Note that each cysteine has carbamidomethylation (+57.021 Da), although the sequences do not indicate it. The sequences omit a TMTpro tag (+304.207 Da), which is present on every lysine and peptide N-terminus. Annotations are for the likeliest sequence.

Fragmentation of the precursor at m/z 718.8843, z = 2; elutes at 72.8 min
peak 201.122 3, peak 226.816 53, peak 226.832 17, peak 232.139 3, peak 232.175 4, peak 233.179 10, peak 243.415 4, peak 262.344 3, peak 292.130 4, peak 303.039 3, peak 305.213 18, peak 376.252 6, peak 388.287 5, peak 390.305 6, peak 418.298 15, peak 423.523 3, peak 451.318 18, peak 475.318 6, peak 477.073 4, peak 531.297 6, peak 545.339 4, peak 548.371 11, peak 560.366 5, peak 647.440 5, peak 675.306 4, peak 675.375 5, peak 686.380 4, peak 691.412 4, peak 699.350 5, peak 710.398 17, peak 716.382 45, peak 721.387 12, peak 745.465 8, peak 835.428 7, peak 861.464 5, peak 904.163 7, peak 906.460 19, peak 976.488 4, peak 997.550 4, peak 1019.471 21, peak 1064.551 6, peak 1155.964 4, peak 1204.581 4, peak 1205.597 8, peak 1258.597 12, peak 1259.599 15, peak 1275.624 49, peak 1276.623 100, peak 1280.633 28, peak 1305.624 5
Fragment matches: y(2) 232.14, y(4) 531.30, y(6) 716.38, y(9) 1019.47, b(1) 418.30, b(2) 475.32, b(4) 721.39, b(5) 835.43, b(6) 906.46, y(6)-NH3 699.35, a(1) 390.31, whole tag 305.21
ID: IGMDNAWLGR - confident, 99%
Elemental formula: C57[13C]7H102N16[15N]2O17S | Calculated monoisotopic mass: 1435.7567 Da | Share of listed intensity explained: 26% | Order not shown by the fragments: M3-D4, W7-L8, G9-R10

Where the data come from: Enzymatic digestion was performed using trypsin. Data acquired on Orbitrap Fusion Lumos.